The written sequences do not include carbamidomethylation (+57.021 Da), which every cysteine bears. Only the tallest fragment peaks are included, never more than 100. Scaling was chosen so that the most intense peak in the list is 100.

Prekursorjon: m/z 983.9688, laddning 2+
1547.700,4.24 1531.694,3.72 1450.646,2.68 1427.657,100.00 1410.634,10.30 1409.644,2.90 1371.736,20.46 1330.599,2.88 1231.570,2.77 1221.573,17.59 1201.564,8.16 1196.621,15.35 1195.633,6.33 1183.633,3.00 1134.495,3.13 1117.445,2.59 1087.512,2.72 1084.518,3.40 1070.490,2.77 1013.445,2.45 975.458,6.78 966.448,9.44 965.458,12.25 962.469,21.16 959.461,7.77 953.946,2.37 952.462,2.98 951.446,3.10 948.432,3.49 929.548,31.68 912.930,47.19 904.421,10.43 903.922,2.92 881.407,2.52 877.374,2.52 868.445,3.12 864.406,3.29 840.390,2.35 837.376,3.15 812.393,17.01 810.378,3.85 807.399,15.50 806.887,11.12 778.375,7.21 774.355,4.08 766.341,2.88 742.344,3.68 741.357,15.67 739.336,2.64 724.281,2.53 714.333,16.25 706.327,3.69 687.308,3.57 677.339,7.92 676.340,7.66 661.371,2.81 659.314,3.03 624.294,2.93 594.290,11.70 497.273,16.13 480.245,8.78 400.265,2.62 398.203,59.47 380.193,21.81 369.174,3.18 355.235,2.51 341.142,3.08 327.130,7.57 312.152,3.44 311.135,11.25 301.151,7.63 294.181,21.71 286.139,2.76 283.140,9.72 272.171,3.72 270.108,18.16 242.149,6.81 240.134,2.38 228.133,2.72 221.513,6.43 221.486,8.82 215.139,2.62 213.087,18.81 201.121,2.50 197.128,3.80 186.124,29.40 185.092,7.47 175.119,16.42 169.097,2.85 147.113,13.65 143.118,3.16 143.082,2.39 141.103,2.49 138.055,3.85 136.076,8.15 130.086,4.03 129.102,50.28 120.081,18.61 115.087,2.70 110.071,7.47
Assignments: y1 +K = 147.113 | y2 +F = 294.181 | y4 +GE = 480.245 | y5 +N = 594.290 | y6 +F = 741.357 | y7 +A = 812.393 | y8 +F = 959.461 | y9 +Q = 1087.512 | y10 +N = 1201.564 | y11 +E = 1330.599 | y12 +P = 1427.657 | y12++ = 714.333 | y13++ +K = 778.375 | y14++ +G = 806.887 | y15++ +D = 864.406 | y16++ +P = 912.930 | b1 +(carb)-V = 143.082 | b2 +P = 240.134 | b15++ = 837.376 | y1-H2O = 129.102 | y1-NH3 = 130.086 | y9-NH3 = 1070.490 | y12-H2O = 1409.644 | y12-NH3 = 1410.634 | y16-H2O++ = 903.922 | y16-NH3++ = 904.421 | a1 = 115.087 | prec-NH3++ = 975.458 | PDG internal = 270.108 | DGK internal = 301.151 | PEN internal = 341.142 | PDGK internal = 398.203 | PDGKPE internal = 624.294 | PENQFA internal = 687.308 | imm F = 120.081
Putative peptide: (carb)-VPDGKPENQFAFNGEFK (high)
PTMs: carbamylation on the N-terminus | Formula: C89H127N23O28 | Theoretical neutral mass: 1965.9221 Da | Explained intensity: 52% | Source protein: Inorganic pyrophosphatase 2, mitochondrial (PPA2, Q9H2U2) | Position in protein: 243-259 | Species: Homo sapiens | Measured neutral mass: 1965.923 Da

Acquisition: Species: Homo sapiens. Experimental condition: material: liver tissue; method: LC-MS/MS, Q Exactive HF. The protease used was trypsin. Fragmentation was carried out by HCD.